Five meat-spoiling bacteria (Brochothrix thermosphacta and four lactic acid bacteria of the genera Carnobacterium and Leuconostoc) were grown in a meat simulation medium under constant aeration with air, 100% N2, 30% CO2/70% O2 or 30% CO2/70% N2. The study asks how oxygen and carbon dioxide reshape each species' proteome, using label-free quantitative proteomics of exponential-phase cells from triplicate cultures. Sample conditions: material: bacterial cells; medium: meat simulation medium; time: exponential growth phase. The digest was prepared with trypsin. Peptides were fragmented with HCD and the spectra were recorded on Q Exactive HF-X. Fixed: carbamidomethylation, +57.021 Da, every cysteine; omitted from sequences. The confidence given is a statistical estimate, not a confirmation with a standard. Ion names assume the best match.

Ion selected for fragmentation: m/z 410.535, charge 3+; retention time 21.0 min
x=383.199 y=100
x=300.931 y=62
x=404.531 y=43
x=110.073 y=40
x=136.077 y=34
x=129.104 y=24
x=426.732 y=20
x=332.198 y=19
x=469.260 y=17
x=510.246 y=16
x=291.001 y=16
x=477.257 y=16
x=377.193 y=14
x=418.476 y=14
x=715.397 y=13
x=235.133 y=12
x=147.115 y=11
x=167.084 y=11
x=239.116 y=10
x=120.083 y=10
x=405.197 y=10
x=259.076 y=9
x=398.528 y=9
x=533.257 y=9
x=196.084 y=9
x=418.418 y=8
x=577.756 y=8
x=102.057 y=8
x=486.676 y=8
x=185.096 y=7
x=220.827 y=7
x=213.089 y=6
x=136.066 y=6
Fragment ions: y(1) +K = 147.12; y(3) +GQ = 332.20; y(4) +H = 469.26; y(4)++ = 235.13; y(6) +FV = 715.40; y(7)++ +H = 426.73; y(8)++ +T = 477.26; y(1)-H2O = 129.10; b(2)-CH4SO = 213.09; b(2)-H2O = 259.08; a(1) = 102.06; precursor-H2O+++ = 404.53; imm. H = 110.07; imm. F = 120.08
Match: EM(ox)THFVHGQK - 0.99
Calculated mass: 1228.5659 Da | Bond coverage: 6 of 9 | Protein match: Tyrosine--tRNA ligase (tyrS, A0AAW9JQI6) | Organism: Carnobacterium maltaromaticum | Neutral mass: 1228.583 Da | Order taken from the database: E1-M2, F5-V6, G8-Q9